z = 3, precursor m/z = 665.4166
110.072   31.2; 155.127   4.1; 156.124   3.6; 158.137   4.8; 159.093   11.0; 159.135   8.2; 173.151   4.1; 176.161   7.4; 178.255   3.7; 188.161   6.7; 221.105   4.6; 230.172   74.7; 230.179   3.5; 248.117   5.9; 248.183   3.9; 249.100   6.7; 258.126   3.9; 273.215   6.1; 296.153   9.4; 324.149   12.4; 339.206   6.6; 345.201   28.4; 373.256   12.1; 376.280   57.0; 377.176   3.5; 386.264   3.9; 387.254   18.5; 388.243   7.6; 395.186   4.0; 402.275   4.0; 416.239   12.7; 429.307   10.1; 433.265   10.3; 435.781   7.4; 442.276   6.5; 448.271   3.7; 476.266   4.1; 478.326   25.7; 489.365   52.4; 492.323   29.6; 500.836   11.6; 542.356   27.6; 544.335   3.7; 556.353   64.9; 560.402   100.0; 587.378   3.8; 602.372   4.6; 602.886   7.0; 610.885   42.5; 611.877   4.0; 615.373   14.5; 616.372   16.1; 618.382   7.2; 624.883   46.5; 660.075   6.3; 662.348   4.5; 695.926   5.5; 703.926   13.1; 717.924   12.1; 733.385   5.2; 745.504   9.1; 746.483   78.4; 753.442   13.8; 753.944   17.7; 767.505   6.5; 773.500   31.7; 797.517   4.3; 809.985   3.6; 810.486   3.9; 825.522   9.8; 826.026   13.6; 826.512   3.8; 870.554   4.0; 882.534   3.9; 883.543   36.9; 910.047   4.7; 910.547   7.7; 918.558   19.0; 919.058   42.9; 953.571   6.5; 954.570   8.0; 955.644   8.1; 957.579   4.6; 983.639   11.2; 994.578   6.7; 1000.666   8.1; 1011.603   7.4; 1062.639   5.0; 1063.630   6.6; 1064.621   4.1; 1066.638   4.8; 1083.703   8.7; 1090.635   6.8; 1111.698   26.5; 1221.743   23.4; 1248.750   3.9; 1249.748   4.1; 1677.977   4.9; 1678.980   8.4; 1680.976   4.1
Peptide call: [+229.1629]-DAK[+229.1629]PLQHWALK[+229.1629]
Assignment confidence: 99%
Could also be: -
PTMs: a TMT 6/10/11-plex tag on the N-terminus, a TMT 6/10/11-plex tag on K3 and a TMT 6/10/11-plex tag on K11
Elemental formula: C85[13C]12H155N20[15N]3O21
Calculated monoisotopic mass: 1993.2082 Da
Error: +9.9 ppm
Cleavages seen: 10 of 10
Residues whose order the peaks leave open: none
Fragment assignments: imm(H) 110.072 | imm(W) 159.093 | intact tag 230.172 | internal WA 258.126 | internal HW-CO 296.153 | internal HW 324.149 | internal PLQ 339.206 | b1 345.201 | y1 376.280 | b3^2 387.254 | a2 388.243 | internal HWA 395.186 | b2 416.239 | internal AK[+229.1629] 429.307 | b4^2 435.781 | y5^2 442.276 | internal PLQH 476.266 | y2 489.365 | b5^2 492.323 | b6^2 556.353 | y3 560.402 | b7-NH3^2 616.372 | b7^2 624.883 | internal PLQHW 662.348 | b8^2 717.924 | internal PLQHWA 733.385 | a3 745.504 | y4 746.483 | b9^2 753.442 | b9^2 iso1 753.944 | b3 773.500 | b10^2 809.985 | b10^2 iso1 810.486 | y10^2 825.522 | y10^2 iso1 826.026 | b4 870.554 | y5 883.543 | a5 955.644 | b5 983.639 | y6-NH3 994.578 | y6 1011.603 | a6 1083.703 | b6 1111.698 | y8 1221.743 | b7 1248.750 | b7 iso1 1249.748

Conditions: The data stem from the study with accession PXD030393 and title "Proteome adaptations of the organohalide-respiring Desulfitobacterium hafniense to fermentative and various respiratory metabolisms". Organism: Desulfitobacterium hafniense DCB-2. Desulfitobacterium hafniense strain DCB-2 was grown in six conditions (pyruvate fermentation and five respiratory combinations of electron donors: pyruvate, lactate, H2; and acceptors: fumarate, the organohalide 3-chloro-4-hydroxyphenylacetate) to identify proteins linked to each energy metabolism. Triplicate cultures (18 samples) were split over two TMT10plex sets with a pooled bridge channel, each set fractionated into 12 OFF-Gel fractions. Experimental condition: strain: DCB-2; material: cells; extract: OFF-Gel peptide fraction; fraction: 11. Digestion was done with trypsin. Spectra were acquired by HCD fragmentation; the instrument was Orbitrap Fusion Lumos.